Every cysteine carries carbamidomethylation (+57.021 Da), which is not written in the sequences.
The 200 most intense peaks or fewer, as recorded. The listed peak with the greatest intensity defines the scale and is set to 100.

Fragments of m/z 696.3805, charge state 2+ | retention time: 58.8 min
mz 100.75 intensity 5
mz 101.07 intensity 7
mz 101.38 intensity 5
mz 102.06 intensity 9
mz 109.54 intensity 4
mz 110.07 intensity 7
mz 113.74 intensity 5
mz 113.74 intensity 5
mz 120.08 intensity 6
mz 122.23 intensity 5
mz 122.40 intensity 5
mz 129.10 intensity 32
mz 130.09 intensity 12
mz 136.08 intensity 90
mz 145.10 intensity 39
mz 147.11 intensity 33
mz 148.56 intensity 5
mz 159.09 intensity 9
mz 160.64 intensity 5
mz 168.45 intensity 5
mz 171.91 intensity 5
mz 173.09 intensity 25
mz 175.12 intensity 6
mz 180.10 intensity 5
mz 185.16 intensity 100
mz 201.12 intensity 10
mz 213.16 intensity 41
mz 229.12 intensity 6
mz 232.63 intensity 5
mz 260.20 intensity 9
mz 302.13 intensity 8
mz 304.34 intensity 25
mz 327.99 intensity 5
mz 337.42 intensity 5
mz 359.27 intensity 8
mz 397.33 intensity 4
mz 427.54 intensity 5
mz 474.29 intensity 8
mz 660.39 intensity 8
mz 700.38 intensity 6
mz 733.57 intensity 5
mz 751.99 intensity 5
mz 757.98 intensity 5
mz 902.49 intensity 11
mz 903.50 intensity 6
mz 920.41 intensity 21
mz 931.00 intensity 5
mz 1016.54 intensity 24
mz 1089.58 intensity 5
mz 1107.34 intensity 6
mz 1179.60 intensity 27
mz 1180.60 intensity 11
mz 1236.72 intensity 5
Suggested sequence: VLYNNQSVDVLK (confidence 0.99)
PTMs: none | Formula: C62H102N16O20 | Share of listed intensity explained: 60% | Measured neutral mass: 1390.746 Da
Ions assigned:
| m/z | ion |
|---|---|
| 101.07 | Imm-Q |
| 129.10 | y1-H2O |
| 130.09 | y1-NH3 |
| 136.08 | Imm-Y |
| 147.11 | y1 |
| 185.16 | a2 |
| 213.16 | b2 |
| 260.20 | y2 |
| 302.13 | internal SVD |
| 359.27 | y3 |
| 474.29 | y4 |
| 660.39 | y6 |
| 902.49 | y8 |
| 903.50 | y8 M+1 |
| 1016.54 | y9 |
| 1179.60 | y10 |
| 1180.60 | y10 M+1 |

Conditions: Enzymatic digestion was performed using trypsin. Spectra from Q Exactive.